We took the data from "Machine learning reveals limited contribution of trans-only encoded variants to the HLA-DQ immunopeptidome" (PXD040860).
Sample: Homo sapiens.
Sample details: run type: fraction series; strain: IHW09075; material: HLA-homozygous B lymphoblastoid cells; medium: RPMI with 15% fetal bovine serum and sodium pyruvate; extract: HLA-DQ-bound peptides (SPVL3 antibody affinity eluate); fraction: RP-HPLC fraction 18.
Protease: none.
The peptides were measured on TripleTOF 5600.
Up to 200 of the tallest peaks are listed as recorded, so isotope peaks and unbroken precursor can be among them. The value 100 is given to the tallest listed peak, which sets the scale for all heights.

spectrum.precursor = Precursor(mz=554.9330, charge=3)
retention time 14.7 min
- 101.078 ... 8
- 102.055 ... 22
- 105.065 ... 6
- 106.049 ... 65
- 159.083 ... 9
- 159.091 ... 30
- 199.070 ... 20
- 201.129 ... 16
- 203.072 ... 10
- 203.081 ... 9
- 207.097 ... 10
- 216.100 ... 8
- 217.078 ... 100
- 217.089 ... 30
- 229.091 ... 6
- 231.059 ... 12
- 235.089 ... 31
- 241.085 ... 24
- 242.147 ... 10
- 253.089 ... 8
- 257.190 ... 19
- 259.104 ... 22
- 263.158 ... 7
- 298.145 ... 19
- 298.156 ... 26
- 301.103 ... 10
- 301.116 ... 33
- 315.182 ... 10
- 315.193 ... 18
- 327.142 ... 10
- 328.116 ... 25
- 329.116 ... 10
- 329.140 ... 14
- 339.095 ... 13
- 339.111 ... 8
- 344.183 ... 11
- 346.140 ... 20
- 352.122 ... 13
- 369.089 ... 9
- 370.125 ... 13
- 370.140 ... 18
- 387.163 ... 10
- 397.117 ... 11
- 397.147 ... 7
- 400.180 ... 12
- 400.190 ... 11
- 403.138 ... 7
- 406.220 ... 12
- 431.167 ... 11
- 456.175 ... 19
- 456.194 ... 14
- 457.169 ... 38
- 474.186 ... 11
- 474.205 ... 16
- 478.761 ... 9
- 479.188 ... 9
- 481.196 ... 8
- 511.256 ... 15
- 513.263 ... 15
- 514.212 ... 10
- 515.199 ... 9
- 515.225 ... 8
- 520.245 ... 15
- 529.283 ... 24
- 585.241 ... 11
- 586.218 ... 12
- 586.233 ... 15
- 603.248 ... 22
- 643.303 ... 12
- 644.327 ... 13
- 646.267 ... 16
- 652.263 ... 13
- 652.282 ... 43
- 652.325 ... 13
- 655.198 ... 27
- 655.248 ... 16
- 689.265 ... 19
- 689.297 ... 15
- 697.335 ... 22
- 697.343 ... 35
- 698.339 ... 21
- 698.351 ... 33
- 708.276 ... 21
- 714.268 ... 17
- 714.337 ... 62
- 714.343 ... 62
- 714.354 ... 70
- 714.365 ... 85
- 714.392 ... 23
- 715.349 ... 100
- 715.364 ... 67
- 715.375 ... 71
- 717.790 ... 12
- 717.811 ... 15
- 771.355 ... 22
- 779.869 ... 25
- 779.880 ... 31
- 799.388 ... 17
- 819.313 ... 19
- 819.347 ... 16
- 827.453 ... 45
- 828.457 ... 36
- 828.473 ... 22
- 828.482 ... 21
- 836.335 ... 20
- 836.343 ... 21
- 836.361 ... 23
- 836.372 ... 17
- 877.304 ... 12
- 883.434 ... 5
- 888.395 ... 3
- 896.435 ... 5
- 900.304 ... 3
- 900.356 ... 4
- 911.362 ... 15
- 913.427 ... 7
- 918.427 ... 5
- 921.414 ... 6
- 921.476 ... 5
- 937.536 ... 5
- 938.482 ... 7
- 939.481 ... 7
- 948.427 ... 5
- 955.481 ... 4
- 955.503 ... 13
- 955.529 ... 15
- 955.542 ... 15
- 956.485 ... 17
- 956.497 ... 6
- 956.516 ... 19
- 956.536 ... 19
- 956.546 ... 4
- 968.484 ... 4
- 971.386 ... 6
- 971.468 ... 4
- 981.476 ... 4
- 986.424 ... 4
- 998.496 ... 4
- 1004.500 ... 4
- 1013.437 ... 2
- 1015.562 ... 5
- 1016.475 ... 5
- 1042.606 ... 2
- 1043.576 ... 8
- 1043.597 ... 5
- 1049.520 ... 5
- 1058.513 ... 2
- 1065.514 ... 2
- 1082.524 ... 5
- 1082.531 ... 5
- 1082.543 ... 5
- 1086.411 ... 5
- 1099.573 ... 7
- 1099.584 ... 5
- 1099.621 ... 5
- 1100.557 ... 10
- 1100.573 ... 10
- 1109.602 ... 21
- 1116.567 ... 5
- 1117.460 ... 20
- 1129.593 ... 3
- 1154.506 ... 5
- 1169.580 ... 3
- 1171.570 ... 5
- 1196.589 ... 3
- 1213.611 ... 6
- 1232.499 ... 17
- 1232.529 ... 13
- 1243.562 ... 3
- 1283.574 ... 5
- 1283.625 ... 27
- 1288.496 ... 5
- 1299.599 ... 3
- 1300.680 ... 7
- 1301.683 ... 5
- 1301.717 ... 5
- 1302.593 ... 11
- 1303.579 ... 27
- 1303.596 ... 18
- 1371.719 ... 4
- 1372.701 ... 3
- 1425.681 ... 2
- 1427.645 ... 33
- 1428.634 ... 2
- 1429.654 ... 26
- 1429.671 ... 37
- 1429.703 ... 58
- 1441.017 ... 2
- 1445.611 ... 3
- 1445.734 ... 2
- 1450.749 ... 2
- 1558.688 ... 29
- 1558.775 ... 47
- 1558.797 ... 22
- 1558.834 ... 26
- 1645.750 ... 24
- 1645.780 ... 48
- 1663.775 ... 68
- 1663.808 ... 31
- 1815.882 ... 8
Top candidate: WKVDNALQSGNSQES, confident, 99%
Mods: none | Chemical formula: C69H107N21O27 | Monoisotopic mass: 1661.7645 Da | Mass error: +7.6 ppm | Share of listed intensity explained: 25% | Bond coverage: 10 of 14 | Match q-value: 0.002 | Neutral mass: 1661.777 Da | Order not shown by the fragments: W1-K2, V3-D4, S9-G10, S12-Q13
Peak annotations:
| m/z | ion |
|---|---|
| 106.049 | y1+ |
| 235.089 | y2+ |
| 708.276 | y7+ |
| 836.335 | y8+ |
| 315.193 | b2+ |
| 529.283 | b4+ |
| 643.303 | b5+ |
| 714.354 | b6+ |
| 827.453 | b7+ |
| 955.503 | b8+ |
| 1099.573 | b10+ |
| 1213.611 | b11+ |
| 217.078 | y2-H2O+ |
| 603.248 | y6-H2O+ |
| 819.313 | y8-NH3+ |
| 1117.460 | y11-NH3+ |
| 1232.499 | y12-NH3+ |
| 298.156 | b2-NH3+ |
| 511.256 | b4-H2O+ |
| 697.335 | b6-NH3+ |
| 938.482 | b8-NH3+ |
| 513.263 | b9-NH3++ |
| 1082.524 | b10-NH3+ |
| 1196.589 | b11-NH3+ |
| 1283.625 | b12-NH3+ |
| 259.104 | int. SGN |
| 301.116 | int. DNA |
| 329.140 | int. VDN |
| 346.140 | int. SGNS |
| 387.163 | int. QSGN |
| 400.180 | int. VDNA |
| 102.055 | imm(E) |
| 159.091 | imm(W) |
| 828.457 | b7+ isotope |
| 939.481 | b8-NH3+ isotope |